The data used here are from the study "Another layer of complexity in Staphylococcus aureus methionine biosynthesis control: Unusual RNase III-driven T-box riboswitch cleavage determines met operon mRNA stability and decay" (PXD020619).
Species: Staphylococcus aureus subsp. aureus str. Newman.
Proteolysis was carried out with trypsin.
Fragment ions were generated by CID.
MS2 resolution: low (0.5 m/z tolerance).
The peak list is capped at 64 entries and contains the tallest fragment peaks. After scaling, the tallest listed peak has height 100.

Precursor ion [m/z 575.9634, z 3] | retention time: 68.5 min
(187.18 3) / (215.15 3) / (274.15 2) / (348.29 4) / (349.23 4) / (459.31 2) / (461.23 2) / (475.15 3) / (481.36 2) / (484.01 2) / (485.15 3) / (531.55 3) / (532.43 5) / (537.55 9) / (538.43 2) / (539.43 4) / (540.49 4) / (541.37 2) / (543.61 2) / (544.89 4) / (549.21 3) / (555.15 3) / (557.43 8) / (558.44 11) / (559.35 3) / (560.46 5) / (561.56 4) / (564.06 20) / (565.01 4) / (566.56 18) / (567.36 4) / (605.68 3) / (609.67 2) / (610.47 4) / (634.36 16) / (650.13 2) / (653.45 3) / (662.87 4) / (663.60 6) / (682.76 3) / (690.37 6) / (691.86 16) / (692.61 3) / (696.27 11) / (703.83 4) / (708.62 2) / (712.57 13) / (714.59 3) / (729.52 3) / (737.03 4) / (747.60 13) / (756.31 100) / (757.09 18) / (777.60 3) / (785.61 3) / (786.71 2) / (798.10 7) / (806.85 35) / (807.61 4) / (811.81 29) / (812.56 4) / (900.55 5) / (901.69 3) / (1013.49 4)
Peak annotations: 187.18: a2, 215.15: b2, 459.31: b4, 481.36: y4, 610.47: y5, 634.36: y10++, 691.86: y11++, 737.03: b12++, 747.60: y12-H2O++, 756.31: y12++, 806.85: y13++
Peptide call: LTEDER(+10.01)NTFEQVVK(+8.01) [almost certain, 99%]
Calculated monoisotopic mass: 1724.8700 Da
Precursor error: -0.9 ppm
Cleavages seen: 7 of 13
From protein: ATP-dependent helicase/deoxyribonuclease subunit B (addB, A6QFH7)
Residues: 448-461
Species: Staphylococcus aureus
Neutral mass: 1724.868 Da
Order taken from the database: E5-F9, Q11-V12, V13-K14